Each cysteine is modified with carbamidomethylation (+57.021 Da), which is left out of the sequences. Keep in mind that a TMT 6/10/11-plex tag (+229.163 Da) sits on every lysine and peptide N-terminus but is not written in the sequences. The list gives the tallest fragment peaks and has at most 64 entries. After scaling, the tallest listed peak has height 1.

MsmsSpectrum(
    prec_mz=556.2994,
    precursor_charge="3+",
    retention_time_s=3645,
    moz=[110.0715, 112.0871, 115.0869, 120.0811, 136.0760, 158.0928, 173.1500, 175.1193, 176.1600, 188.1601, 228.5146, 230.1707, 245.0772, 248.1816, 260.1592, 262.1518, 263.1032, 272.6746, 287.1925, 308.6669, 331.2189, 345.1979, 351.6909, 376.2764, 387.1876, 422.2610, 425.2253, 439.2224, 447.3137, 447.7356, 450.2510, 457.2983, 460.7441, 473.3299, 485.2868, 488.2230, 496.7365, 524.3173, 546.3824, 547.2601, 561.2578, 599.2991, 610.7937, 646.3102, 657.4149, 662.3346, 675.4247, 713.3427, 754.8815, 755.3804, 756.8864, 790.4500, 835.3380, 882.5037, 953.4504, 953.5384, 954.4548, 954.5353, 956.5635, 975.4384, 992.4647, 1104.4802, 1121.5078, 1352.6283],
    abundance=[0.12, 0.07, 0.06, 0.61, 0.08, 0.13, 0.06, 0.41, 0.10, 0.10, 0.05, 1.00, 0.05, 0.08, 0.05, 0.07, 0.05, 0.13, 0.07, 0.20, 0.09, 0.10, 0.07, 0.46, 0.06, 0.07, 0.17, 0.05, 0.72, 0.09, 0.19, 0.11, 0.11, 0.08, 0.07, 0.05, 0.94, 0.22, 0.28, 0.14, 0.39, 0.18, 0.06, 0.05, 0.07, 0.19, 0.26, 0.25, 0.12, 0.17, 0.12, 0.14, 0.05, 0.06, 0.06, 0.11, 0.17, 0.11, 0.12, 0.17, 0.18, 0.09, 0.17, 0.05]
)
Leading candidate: DRDNFDEVAK, 0.99
Mass error: +2.1 ppm
Explained intensity: 60%
Cleavages seen: 7 of 9
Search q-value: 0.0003
From protein: Enoyl-[acyl-carrier-protein] reductase, mitochondrial (ETR1, P38071)
Protein positions: 209-218
Organism: Saccharomyces cerevisiae
Neutral mass: 1665.876 Da
Order not fixed by the main ion series: R2-D3, N4-F5
Labelled peaks: 230.1707 tag ion, 496.7365 b6++, 447.3137 y2+, 120.0811 Imm-F, 376.2764 y1+, 561.2578 b7++, 546.3824 y3+, 675.4247 y4+, 713.3427 b4-NH3+, 308.6669 b3++, 599.2991 b3-NH3+, 992.4647 b6+, 1121.5078 b7+, 975.4384 b6-NH3+, 790.4500 y5+, 345.1979 b1+, 1104.4802 b7-NH3+, 112.0871 Imm-R-NH3, 657.4149 y4-H2O+, 610.7937 b8++, 263.1032 int FD, 488.2230 b6-NH3++, 245.0772 int DE, 646.3102 b9++, 439.2224 b5++

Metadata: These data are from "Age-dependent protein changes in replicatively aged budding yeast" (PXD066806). The sample was prepared from Saccharomyces cerevisiae. Sample details: strain: BY4743 (diploid); material: isolated nuclei. Digestion protease: trypsin. The spectra were recorded on Q Exactive.